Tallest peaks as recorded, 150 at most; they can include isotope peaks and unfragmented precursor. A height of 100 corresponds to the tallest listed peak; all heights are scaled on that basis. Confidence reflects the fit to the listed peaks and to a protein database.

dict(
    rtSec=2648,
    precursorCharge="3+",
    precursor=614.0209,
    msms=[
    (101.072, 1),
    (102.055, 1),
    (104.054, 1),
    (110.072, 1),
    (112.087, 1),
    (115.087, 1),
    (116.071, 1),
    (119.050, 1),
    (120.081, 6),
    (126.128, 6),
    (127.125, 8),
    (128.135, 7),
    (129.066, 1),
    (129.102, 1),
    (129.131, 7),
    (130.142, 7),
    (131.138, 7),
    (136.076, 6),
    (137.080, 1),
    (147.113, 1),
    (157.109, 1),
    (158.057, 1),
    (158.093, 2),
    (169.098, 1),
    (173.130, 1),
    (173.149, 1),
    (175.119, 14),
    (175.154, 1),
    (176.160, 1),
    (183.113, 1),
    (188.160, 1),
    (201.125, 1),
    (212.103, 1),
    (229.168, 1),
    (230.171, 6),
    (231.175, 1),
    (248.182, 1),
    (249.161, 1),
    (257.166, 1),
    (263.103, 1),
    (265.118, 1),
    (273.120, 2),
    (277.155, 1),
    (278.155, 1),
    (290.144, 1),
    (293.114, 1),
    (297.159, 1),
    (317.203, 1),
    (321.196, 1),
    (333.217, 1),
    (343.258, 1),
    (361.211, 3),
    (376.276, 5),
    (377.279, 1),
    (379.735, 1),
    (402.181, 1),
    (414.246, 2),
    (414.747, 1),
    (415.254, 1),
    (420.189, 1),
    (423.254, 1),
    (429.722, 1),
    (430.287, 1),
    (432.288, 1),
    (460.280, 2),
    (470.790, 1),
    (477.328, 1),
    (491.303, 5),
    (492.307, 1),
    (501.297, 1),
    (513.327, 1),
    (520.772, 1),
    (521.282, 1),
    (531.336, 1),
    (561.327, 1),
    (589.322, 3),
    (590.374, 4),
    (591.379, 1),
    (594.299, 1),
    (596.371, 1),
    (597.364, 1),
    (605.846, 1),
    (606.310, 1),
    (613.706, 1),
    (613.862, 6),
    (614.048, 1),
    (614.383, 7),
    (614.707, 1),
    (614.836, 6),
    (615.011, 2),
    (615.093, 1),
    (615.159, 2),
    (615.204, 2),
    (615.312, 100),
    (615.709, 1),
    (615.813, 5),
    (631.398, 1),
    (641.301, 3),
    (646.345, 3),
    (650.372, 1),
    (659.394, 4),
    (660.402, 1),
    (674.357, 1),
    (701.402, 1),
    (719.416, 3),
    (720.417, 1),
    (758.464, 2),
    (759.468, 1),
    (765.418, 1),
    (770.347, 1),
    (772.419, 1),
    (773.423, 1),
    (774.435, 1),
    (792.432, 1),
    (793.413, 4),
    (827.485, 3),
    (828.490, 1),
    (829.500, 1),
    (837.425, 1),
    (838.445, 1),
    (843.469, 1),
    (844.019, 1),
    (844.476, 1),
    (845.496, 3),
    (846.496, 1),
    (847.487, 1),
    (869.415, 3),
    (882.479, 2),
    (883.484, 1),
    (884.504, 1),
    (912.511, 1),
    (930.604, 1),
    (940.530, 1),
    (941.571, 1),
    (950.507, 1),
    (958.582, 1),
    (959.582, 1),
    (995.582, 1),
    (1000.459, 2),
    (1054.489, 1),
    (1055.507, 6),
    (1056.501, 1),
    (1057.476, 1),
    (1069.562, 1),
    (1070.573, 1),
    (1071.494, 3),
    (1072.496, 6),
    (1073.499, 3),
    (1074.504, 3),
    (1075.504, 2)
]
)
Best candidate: [TMT6plex]-SITQVSIYEVDK[TMT6plex]
Confidence: near certain
Molecular formula: C77[13C]8H140N16[15N]2O26; Monoisotopic mass: 1839.0395 Da; Intensity explained: 29%; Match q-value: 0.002; Source protein: Actin-related protein 2/3 complex subunit 1A (Arpc1a, Q99PD4); Residues: 326-337; Specificity: one end was not made by the enzyme
Ions assigned:
tag reporter: 127.125
tag reporter: 130.142
tag reporter: 131.138
tag reporter: 128.135
tag reporter: 129.131
tag reporter: 126.128
cleaved tag: 230.171
Y immonium: 136.076
y_1: 376.276
y_2: 491.303
y_3: 590.374
b_4: 659.394
b_6-H2O: 827.485
b_6: 845.496
y_4: 719.416
y_5: 882.479
b_5: 758.464
b_6-H2O M+1: 828.490
b_3: 531.336
b_4 M+1: 660.402
b_6 M+1: 846.496
y_3 M+1: 591.379
y_2 M+1: 492.307
y_5 M+1: 883.484
b_2: 430.287
b_7: 958.582
y_4 M+1: 720.417
y_1 M+1: 377.279
b_3-H2O: 513.327
Q immonium: 101.072
y_4-H2O: 701.402
b_5 M+1: 759.468
b_7 M+1: 959.582
Y immonium M+1: 137.080
E immonium: 102.055
b_6-H2O M+2: 829.500
a_4: 631.398
b_1: 317.203
cleaved tag M+1: 231.175

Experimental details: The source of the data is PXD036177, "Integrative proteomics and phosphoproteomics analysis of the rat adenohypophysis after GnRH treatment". The sample is from Rattus norvegicus. Recorded for this sample: material: adenohypophysis; multiplexed conditions: negative control and GnRH (gonadorelin) treated. Protease: trypsin. Fragment spectra were generated by HCD and measured on Q Exactive HF.